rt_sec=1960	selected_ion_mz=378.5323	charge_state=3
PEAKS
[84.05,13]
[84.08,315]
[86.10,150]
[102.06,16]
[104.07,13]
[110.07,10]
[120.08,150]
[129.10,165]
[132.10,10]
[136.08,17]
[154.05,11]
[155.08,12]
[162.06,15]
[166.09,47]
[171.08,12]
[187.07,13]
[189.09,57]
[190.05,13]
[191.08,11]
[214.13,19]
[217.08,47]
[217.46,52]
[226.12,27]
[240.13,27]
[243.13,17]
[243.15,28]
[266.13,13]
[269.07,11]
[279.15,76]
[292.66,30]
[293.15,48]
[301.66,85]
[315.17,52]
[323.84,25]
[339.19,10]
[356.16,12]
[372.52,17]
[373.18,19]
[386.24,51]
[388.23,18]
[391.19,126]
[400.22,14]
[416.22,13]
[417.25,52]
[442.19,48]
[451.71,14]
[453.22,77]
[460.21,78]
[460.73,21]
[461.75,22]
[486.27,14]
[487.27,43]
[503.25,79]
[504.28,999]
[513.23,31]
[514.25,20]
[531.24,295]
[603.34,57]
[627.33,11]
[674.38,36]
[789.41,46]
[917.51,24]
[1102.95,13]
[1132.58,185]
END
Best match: SEKDAVSREI (confidence 99%)
Molecular formula: C46H80N14O19 | Calculated monoisotopic mass: 1132.5724 Da | Precursor error: +2.3 ppm | Species: Homo sapiens | Precursor neutral mass: 1132.575 Da | Order not fixed by the main ion series: S1-E2, R8-E9
Fragment assignments: y1 132.10, y3 417.25, y4 504.28, y5 603.34, y6 674.38, y7 789.41, y8 917.51, b2 217.08, b4 460.21, b5 531.24, b5++ 266.13, y2-H2O 243.13, y3-NH3 400.22, y4-H2O 486.27, b4-H2O 442.19, b5-H2O 513.23, a2 189.09, a5 503.25, precursor-H2O+++ 372.52, internal DA 187.07, internal KDA 315.17, imm. E-H2O 84.05, imm. K-NH3 84.08, imm. L/I 86.10, imm. E 102.06

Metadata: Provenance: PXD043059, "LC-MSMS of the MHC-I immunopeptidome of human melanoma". This one is from Homo sapiens. Sample details: extract: MHC class I immunoprecipitated peptides. There was no protease digestion in this experiment. The spectra were recorded on orbitrap.